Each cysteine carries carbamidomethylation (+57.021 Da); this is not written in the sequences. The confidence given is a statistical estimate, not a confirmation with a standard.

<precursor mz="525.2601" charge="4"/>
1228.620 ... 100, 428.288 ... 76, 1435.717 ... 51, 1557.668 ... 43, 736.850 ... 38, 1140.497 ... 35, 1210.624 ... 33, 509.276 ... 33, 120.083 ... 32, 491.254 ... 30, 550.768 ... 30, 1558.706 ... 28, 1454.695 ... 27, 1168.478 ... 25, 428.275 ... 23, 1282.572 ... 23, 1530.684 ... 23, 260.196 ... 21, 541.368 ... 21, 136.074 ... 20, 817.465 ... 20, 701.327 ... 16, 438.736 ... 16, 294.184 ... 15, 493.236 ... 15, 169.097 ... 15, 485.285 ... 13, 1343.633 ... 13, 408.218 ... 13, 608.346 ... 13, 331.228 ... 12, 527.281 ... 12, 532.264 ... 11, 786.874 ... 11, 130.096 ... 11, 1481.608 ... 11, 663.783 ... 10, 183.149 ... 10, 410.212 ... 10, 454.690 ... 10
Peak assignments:
ion	m/z
immonium Y	136.074
int. PA	169.097
y2	260.196
y3	331.228
b4-H2O	408.218
y4	428.288
b5-H2O	509.276
b5	527.281
y5	541.368
y12++	736.850
b10	1168.478
y12-H2O	1454.695
b13	1557.668
Peptide candidates:
1. NPLTTVEDPYLFELPALK + a calcium ion in place of two protons (+37.947 Da) (site open) [0.40]
Measured neutral mass: 2097.011 Da

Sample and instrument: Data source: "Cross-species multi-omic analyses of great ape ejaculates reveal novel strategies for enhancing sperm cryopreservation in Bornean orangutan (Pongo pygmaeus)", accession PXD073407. The study's record names Pan troglodytes and Pongo pygmaeus. Sample conditions: material: sperm cells. Protease used: trypsin. The instrument used was Orbitrap Fusion.